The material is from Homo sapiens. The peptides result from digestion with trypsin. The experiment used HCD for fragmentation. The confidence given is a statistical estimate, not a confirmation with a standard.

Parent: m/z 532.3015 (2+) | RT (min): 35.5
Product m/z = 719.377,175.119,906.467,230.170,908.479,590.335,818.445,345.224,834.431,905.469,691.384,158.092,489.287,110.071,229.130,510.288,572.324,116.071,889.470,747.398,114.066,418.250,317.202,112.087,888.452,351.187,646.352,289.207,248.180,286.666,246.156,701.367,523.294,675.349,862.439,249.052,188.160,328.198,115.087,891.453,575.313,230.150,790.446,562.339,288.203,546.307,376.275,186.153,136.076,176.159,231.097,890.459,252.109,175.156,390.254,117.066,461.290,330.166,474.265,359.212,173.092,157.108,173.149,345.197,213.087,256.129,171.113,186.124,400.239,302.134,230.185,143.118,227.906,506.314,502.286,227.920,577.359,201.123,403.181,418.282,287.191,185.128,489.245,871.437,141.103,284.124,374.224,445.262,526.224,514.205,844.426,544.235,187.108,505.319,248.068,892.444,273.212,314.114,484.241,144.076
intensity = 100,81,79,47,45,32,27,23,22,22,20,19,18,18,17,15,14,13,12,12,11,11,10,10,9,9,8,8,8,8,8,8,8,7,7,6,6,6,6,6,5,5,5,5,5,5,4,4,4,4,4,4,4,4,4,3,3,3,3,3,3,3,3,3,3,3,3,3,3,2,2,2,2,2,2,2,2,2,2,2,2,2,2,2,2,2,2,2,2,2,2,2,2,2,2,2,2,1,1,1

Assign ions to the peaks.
{"immonium R-NH3": 112.09, "int VA-CO": 143.12, "y1-H2O": 157.11, "y1-NH3": 158.09, "int VA": 171.11, "int TA": 173.09, "y1": 175.12, "int TE-H2O": 213.09, "y2-NH3": 229.13, "tag ion": 230.17, "int TE": 231.10, "y2": 246.16, "int ATE-H2O": 284.12, "a1": 289.21, "int ATE": 302.13, "b1": 317.20, "y3-NH3": 328.20, "int TEV": 330.17, "y3": 345.22, "a2": 390.25, "b2-H2O": 400.24, "int TATE": 403.18, "b2": 418.25, "a3": 461.29, "y4": 474.27, "b3": 489.29, "precursor-H2O²⁺": 523.29, "a4": 562.34, "b4-H2O": 572.32, "y5": 575.31, "b4": 590.34, "y6": 646.35, "a5": 691.38, "b5-H2O": 701.37, "b5": 719.38, "y7": 747.40, "a6": 790.45, "b6": 818.45}

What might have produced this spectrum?
[TMT6plex]-STATEVAR
Reliability: 99%

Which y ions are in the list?
y1, y2, y3, y4, y5, y6 and y7.

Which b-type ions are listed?
b1, b2, b3, b4, b5 and b6.

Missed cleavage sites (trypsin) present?
Count: 0.

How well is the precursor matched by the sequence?
The expected m/z is 532.3009, making the error +1.1 ppm.